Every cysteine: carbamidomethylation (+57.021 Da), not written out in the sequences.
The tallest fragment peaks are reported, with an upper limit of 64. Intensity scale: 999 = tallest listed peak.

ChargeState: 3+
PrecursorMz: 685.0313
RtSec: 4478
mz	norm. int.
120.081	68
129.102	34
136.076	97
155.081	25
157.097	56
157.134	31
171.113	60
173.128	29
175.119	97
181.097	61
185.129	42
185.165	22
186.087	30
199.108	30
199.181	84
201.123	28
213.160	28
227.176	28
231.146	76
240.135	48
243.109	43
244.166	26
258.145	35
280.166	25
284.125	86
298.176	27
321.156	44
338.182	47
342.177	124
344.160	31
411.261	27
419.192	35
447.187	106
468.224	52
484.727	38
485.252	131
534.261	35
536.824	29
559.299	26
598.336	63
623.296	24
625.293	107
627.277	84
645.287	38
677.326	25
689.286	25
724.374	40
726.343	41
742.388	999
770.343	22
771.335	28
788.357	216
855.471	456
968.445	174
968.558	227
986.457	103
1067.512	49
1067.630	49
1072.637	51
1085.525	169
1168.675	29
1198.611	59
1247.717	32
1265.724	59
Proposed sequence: VGGQPGEYPTVLIGSIFYR
Confidence: 99%
Other contenders: none
Chemical formula: C96H145N23O27
Calculated mass: 2052.0680 Da
Intensity explained: 88%
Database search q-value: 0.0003
Precursor neutral mass: 2052.072 Da
Stretches of unproven order: V1-G2, G3-Q4, P5-E7, G14-S15
Marked peaks:
120.081  F immonium
129.102  a2
136.076  Y immonium
155.081  int PG
157.097  b2
171.113  int IG
173.128  int TV-CO
175.119  y1
181.097  int PT-H2O
185.165  int VL-CO
186.087  int GQ
199.108  int PT
199.181  int LI-CO
201.123  int TV
213.160  int VL
227.176  int LI
240.135  int IGS-H2O
243.109  int GGQ
258.145  int IGS
280.166  int PTV-H2O
284.125  int PGE
298.176  int PTV
321.156  y2-NH3
338.182  y2
342.177  b4
411.261  int PTVL
447.187  int PGEY
468.224  y3-NH3
485.252  y3
598.336  y4
625.293  b7
645.287  int PGEYPT
724.374  y6-H2O
742.388  y6
770.343  b8-H2O
771.335  b8-NH3
788.357  b8
855.471  y7
968.445  b10-H2O
968.558  y8
986.457  b10
1067.512  b11-H2O
1067.630  y9
1085.525  b11
1168.675  y10
1198.611  b12
1247.717  y11-H2O
1265.724  y11

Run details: Protease used: trypsin. The peptide ions were fragmented by HCD; the mass spectrometer was Orbitrap Exploris 480.